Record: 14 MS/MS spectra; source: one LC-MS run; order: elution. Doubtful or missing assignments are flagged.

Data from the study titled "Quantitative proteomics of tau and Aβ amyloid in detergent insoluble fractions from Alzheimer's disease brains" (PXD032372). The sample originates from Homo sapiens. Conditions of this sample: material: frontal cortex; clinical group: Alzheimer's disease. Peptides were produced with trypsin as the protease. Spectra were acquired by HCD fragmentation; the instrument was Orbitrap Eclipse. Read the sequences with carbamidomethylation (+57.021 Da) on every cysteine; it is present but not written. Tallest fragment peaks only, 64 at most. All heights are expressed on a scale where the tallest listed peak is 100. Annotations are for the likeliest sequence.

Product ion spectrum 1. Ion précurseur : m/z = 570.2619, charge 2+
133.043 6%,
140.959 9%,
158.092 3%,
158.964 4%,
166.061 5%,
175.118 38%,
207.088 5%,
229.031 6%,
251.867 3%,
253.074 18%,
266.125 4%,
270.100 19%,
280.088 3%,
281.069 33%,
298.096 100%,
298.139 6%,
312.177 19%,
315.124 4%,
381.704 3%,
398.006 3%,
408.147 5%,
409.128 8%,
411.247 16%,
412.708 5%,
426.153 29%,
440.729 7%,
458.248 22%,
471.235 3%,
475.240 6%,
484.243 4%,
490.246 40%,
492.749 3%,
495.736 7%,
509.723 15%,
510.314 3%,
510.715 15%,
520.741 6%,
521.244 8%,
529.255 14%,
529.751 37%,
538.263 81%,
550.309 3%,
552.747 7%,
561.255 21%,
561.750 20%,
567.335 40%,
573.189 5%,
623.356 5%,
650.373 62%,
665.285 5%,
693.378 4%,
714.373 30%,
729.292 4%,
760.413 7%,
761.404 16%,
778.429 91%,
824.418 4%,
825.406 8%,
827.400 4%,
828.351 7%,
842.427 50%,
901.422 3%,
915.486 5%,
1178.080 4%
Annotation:
175.12  y1 +R
312.18  y2 +H
411.25  y3 +V
510.31  y4 +V
567.34  y5 +G
714.37  y6 +M[Oxidation]
842.43  y7 +Q
490.25  y8^2 +H
298.10  b2 +CH
426.15  b3 +Q
573.19  b4 +M[Oxidation]
828.35  b7 +GVV
158.09  y1-NH3
550.31  y5-NH3
650.37  y6-CH4SO
778.43  y7-CH4SO
825.41  y7-NH3
915.49  y8-CH4SO
458.25  y8-CH4SO^2
280.09  b2-H2O
408.15  b3-H2O
409.13  b3-NH3
665.29  b6-CH4SO
133.04  a1
270.10  a2
538.26  p-CH4SO^2
561.26  p-H2O^2
561.75  p-NH3^2
266.13  int HQ
Sequence: CHQM[Oxidation]GVVHR
P(correct): 99%
Could also be: none
Calculated monoisotopic mass: 1138.5124 Da | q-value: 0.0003 | Cleavage: one end was not made by the enzyme

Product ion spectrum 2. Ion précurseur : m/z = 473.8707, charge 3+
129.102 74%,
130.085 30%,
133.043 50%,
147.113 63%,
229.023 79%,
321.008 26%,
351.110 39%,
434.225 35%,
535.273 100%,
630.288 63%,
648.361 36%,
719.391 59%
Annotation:
147.11  y1 +K
434.23  y4 +GTE
535.27  y5 +T
648.36  y6 +L
719.39  y7 +A
630.29  y12^2
351.11  b6^2
129.10  y1-H2O
130.09  y1-NH3
133.04  a1
Sequence: CGCGHEALTGTEK
P(correct): 99%
Could also be: none
Calculated monoisotopic mass: 1418.5918 Da | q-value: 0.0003 | Cleavage: one end was not made by the enzyme

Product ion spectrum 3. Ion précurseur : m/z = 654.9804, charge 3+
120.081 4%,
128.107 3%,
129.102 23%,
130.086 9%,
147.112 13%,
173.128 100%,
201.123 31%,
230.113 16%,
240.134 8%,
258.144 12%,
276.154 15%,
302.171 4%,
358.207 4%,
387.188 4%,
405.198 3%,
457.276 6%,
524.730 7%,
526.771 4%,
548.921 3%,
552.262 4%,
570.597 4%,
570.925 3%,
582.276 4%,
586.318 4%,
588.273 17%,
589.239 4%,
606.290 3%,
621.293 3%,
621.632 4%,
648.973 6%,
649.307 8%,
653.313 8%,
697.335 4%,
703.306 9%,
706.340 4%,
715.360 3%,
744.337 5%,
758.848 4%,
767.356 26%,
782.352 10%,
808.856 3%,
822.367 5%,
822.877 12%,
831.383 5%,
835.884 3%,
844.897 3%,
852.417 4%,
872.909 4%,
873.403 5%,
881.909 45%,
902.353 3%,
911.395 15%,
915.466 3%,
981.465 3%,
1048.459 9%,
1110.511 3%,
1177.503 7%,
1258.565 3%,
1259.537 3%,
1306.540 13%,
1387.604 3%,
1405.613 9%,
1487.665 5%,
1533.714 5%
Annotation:
147.11  y1 +K
276.15  y2 +E
405.20  y3 +E
552.26  y4 +F
653.31  y5 +T
782.35  y6 +E
911.40  y7 +E
1048.46  y8 +H
524.73  y8^2
1177.50  y9 +E
1306.54  y10 +E
1405.61  y11 +V
703.31  y11^2
1533.71  y12 +K
767.36  y12^2
831.38  y13^2 +Q
881.91  y14^2 +T
588.27  y14^3
621.29  y15^3 +V
201.12  b2 +TV
302.17  b3 +T
915.47  b8
526.77  b9^2 +H
706.34  b12^2 +EET
129.10  y1-H2O
130.09  y1-NH3
258.14  y2-H2O
387.19  y3-H2O
1387.60  y11-H2O
758.85  y12-NH3^2
822.88  y13-NH3^2
872.91  y14-H2O^2
873.40  y14-NH3^2
697.34  b12-H2O^2
835.88  b14-NH3^2
173.13  a2
648.97  p-H2O^3
649.31  p-NH3^3
230.11  int TQ
358.21  int TQK
457.28  int VTQK
120.08  Imm-F
621.63  y15^3 iso1
Sequence: TVTQKVEEHEETFEEK
P(correct): 99%
Could also be: none
Calculated monoisotopic mass: 1961.9218 Da | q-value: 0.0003 | Cleavage: one end was not made by the enzyme

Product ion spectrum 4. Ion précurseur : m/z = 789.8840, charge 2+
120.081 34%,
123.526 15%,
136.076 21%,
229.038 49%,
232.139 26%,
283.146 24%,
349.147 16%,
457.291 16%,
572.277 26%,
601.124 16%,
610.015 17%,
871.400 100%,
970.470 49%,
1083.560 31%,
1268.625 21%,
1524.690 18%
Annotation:
232.14  y2 +GR
572.28  y5 +PQN[Deamidated]
871.40  y8 +GNQ
970.47  y9 +V
1083.56  y10 +L
1268.63  y12 +GQ
283.15  a2
120.08  Imm-F
136.08  Imm-Y
Sequence: FYGQLVGNQPQN[Deamidated]GR
P(correct): 90%
Could also be: none
Calculated monoisotopic mass: 1577.7587 Da

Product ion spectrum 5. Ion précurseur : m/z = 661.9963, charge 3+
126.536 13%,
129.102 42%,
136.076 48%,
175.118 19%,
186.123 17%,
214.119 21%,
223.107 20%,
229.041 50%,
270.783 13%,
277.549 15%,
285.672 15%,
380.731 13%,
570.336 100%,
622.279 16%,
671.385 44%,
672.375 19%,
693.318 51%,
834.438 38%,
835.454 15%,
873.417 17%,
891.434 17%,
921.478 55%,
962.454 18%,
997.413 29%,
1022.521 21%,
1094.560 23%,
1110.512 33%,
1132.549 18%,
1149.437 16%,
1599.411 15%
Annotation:
175.12  y1 +R
570.34  y5
285.67  y5^2
671.39  y6 +T
834.44  y7 +Y
921.48  y8 +S
1022.52  y9 +T
622.28  b5
693.32  b6 +A
891.43  b8 +PT
962.45  b9 +A
873.42  b8-H2O
136.08  Imm-Y
Sequence: KNN[Deamidated]TYAPTATSYTPNLAR
P(correct): 50%
Could also be: KN[Deamidated]NTYAPTATSYTPNLAR 45%
Positional isomers that this scan does not fully resolve.

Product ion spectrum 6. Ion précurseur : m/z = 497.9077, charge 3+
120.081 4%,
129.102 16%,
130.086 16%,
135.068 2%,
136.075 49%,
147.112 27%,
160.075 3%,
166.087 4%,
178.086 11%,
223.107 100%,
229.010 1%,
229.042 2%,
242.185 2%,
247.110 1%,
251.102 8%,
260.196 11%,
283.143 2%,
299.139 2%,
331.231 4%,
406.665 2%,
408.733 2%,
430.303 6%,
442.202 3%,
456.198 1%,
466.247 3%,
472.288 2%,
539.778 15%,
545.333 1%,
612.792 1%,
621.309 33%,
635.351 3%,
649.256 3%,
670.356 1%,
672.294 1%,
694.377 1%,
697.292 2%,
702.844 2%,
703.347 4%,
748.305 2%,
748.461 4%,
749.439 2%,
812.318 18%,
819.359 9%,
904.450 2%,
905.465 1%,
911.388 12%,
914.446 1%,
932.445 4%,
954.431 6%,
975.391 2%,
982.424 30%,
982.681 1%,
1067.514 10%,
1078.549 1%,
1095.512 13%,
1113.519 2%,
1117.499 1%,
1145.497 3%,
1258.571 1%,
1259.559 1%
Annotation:
147.11  y1 +K
260.20  y2 +L
331.23  y3 +A
430.30  y4 +V
545.33  y5 +D
408.73  y7^2 +RD
466.25  y8^2 +D
1078.55  y9 +F
539.78  y9^2
621.31  y10^2 +Y
702.84  y11^2 +Y
251.10  b2 +SY
129.10  y1-H2O
130.09  y1-NH3
242.19  y2-H2O
914.45  y8-NH3
612.79  y10-NH3^2
223.11  a2
120.08  Imm-F
136.08  Imm-Y
Sequence: SYYFDRDDVALK
P(correct): 99%
Could also be: none
Calculated monoisotopic mass: 1490.7042 Da | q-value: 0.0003 | Cleavage: one end was not made by the enzyme

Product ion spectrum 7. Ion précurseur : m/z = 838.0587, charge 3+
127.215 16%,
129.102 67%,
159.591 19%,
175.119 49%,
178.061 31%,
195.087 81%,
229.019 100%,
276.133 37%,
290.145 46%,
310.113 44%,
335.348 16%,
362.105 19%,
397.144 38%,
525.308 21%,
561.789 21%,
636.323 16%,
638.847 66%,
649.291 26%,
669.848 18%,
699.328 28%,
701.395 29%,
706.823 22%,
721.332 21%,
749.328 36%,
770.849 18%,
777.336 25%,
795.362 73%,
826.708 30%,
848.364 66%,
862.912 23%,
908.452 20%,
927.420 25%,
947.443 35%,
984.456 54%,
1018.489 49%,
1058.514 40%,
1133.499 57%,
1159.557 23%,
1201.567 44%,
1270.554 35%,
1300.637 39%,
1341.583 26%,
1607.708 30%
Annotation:
175.12  y1 +R
290.15  y2 +D
795.36  y7
908.45  y8 +I
1607.71  y14
1058.51  y19^2
1159.56  y21^2 +DS
195.09  b2 +GH
310.11  b3 +D
397.14  b4 +S
721.33  b7 +PIN
Sequence: GHDSPINAICVN[Deamidated]STHIFTAADDR
P(correct): 60%
Could also be: GHDSPINAICVNSTHIFTAADDR as its M+1 isotope 20%; none of these 20%
A deamidated peptide is hard to tell from a heavier isotope of the unmodified one.

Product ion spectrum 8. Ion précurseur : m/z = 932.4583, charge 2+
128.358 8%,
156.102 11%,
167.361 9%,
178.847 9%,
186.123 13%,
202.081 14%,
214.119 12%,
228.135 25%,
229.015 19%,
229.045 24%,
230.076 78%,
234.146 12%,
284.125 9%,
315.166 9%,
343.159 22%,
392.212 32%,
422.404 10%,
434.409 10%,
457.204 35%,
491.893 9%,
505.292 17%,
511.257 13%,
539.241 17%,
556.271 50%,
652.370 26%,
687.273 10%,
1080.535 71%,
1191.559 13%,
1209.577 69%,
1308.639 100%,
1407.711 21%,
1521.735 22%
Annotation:
234.15  y2 +SK
392.21  y4 +SA
505.29  y5 +I
652.37  y6 +F
1080.54  y10
1209.58  y11 +E
1308.64  y12 +V
1407.71  y13 +V
1521.74  y14 +N
230.08  b2 +DN
343.16  b3 +I
457.20  b4 +N
556.27  b5 +V
1191.56  y11-H2O
539.24  b5-NH3
202.08  a2
315.17  a3
186.12  int NV-CO
214.12  int NV
228.14  int NI
Sequence: DNINVVEGNEQFISASK
P(correct): 99%
Could also be: none
Calculated monoisotopic mass: 1862.9010 Da | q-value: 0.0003 | Cleavage: one end was not made by the enzyme

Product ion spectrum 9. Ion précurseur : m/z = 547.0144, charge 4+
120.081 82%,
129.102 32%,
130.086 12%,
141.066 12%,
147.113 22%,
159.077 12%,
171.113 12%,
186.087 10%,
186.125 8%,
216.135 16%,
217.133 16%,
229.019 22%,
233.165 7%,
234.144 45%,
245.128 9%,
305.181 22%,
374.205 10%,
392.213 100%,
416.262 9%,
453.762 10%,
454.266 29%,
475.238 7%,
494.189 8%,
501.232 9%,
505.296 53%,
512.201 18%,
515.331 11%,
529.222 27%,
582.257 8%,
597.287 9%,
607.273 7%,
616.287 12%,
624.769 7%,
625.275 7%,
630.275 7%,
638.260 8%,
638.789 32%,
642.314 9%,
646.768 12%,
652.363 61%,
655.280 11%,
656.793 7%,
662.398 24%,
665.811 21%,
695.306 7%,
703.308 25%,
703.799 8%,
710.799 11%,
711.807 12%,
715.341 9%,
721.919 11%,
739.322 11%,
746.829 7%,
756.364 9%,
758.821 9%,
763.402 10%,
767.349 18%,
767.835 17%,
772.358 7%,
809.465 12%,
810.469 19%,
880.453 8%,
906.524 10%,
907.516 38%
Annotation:
147.11  y1 +K
234.14  y2 +S
305.18  y3 +A
392.21  y4 +S
505.30  y5 +I
652.36  y6 +F
616.29  y11^2
665.81  y12^2 +V
715.34  y13^2 +V
772.36  y14^2 +N
171.11  b2 +LG
529.22  b5 +EDN
642.31  b6 +I
756.36  b7 +N
129.10  y1-H2O
130.09  y1-NH3
216.14  y2-H2O
374.21  y4-H2O
763.40  y7-NH3
607.27  y11-H2O^2
512.20  b5-NH3
625.28  b6-NH3
739.32  b7-NH3
501.23  a5
141.07  int SA-H2O
159.08  int SA
120.08  Imm-F
Sequence: LGEDNINVVEGNEQFISASK + a sodium ion in place of a proton (+21.982 Da) (site open)
P(correct): 90%
Could also be: none

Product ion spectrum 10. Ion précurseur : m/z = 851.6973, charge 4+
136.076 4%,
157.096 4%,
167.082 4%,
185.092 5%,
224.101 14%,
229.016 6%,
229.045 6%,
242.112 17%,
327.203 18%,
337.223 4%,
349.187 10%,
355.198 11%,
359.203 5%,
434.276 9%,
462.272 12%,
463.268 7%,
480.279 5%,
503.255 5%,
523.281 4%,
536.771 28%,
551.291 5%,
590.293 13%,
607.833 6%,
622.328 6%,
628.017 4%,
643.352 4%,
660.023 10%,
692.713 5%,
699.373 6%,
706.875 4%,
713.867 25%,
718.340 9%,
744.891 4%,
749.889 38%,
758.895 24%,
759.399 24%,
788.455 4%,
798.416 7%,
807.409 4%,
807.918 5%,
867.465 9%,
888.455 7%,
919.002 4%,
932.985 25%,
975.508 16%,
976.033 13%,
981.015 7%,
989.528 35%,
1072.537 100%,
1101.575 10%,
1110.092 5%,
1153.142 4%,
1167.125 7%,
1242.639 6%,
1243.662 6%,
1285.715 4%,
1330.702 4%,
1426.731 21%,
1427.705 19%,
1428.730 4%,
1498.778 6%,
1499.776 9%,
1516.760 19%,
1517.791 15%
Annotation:
359.20  y3 +PSR
503.26  y5 +GS
590.29  y6 +S
718.34  y7 +Q
888.46  y9 +GL
1072.54  y11 +PS
536.77  y11^2
1242.64  y13 +GL
1426.73  y15 +PS
713.87  y15^2
699.37  b6
867.47  b8 +PA
1101.58  b10 +PH
551.29  b10^2
607.83  b11^2 +L
643.35  b12^2 +A
758.90  b15^2 +SGS
932.99  b19^2
622.33  b19^3
989.53  b20^2 +L
660.02  b20^3
1110.09  b23^2 +PSG
1498.78  b15-H2O
749.89  b15-H2O^2
798.42  b16-H2O^2
981.02  b20-NH3^2
157.10  int SP-CO
167.08  int SP-H2O
185.09  int SP
224.10  int GSP-H2O
242.11  int GSP
349.19  int PPPG
355.20  int GLPS
462.27  int PPPGL
759.40  b15^2 iso1
1499.78  b15-H2O iso1
Sequence: RLN[Deamidated]NLSPAPHLASGSPPPGLPSGLPSGLQSGSPSR
P(correct): 50%
Could also be: RLNN[Deamidated]LSPAPHLASGSPPPGLPSGLPSGLQSGSPSR 45%
Positional isomers that this scan does not fully resolve.

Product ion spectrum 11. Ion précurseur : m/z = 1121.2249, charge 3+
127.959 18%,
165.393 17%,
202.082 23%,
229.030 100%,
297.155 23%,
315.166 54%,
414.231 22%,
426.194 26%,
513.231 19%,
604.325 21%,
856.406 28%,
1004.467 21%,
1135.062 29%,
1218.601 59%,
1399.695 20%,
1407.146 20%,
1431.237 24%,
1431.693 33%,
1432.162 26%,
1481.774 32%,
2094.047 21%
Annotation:
604.33  y6
856.41  y8 +HN[Deamidated]
1481.77  y14
1218.60  y23^2
202.08  b2 +NS
315.17  b3 +L
414.23  b4 +V
297.16  b3-H2O
426.19  int PAQE
Sequence: NSLVSPAQEPAPLQTAM[Oxidation]EPQTTVVHN[Deamidated]ATDGIK
P(correct): 45%
Could also be: NSLVSPAQEP[Oxidation]APLQTAMEPQTTVVHN[Deamidated]ATDGIK 5%; NSLVSPAQEPAP[Oxidation]LQTAMEPQTTVVHN[Deamidated]ATDGIK 5%; none of these 45%
Positional isomers that this scan does not fully resolve.

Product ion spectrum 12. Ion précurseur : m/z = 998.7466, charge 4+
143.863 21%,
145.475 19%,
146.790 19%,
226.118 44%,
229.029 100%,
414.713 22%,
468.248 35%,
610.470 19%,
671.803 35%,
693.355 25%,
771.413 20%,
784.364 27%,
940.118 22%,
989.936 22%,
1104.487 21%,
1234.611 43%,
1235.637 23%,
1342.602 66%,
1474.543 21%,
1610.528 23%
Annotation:
771.41  y7
414.71  y8^2 +G
1342.60  y12
671.80  y12^2
784.36  y14^2 +PQ
1234.61  b13
468.25  int PQLE
693.36  int PQLEPQ
Sequence: IAPAPTPTDAEGLPQQQQLPQLEPQPECQGPVEAEAR as its M+1 isotope
P(correct): 55%
Could also be: none of these 45%

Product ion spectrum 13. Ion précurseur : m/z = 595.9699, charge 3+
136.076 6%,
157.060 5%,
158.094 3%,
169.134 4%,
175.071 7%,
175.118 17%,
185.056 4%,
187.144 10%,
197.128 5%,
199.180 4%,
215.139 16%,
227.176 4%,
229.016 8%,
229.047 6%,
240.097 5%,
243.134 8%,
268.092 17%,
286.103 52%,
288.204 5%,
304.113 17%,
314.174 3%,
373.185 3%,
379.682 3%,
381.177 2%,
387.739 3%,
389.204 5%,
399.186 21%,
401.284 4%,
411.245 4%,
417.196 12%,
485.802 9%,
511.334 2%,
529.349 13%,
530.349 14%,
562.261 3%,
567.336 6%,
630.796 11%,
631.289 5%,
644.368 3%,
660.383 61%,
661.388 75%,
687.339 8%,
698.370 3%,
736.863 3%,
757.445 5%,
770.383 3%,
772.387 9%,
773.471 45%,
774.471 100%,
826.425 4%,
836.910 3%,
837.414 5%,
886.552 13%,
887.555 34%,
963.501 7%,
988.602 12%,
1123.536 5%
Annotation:
175.12  y1 +R
411.25  y3 +VH
567.34  y5 +GV
698.37  y6 +M
826.43  y7 +Q
963.50  y8 +H
1123.54  y9 +C
562.26  y9^2
630.80  y10^2 +H
687.34  y11^2 +L
736.86  y12^2 +V
772.39  y13^2 +A
836.91  y14^2 +E
243.13  b2 +LE
314.17  b3 +A
158.09  y1-NH3
215.14  a2
837.41  y14^2 iso1
Sequence: LEAVLHCHQMGVVHR
P(correct): 99%
Could also be: none
Calculated monoisotopic mass: 1784.8927 Da | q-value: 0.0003 | Cleavage: one end was not made by the enzyme

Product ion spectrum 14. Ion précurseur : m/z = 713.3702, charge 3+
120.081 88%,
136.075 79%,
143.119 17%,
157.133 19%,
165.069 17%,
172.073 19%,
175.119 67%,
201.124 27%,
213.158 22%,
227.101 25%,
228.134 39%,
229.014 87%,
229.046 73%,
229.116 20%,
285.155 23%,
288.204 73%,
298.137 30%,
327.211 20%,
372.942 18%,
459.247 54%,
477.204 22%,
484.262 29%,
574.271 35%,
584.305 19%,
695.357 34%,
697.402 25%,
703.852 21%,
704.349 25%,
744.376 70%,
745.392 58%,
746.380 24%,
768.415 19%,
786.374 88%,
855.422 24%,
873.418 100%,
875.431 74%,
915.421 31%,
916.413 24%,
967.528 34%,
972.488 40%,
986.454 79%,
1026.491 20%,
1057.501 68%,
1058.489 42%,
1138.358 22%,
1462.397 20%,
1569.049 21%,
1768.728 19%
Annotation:
175.12  y1 +R
288.20  y2 +I
786.37  y6
915.42  y7 +E
986.45  y8 +A
1057.50  y9 +A
228.13  b2 +VQ
285.16  b3 +G
584.31  b6 +VAE
697.40  b7 +L
768.42  b8 +A
967.53  b10 +QA
136.08  Imm-Y
Sequence: VQGVAELAQALAAEGYYDIR as its M+1 isotope
P(correct): 99%
Could also be: none
Calculated monoisotopic mass: 2136.0851 Da | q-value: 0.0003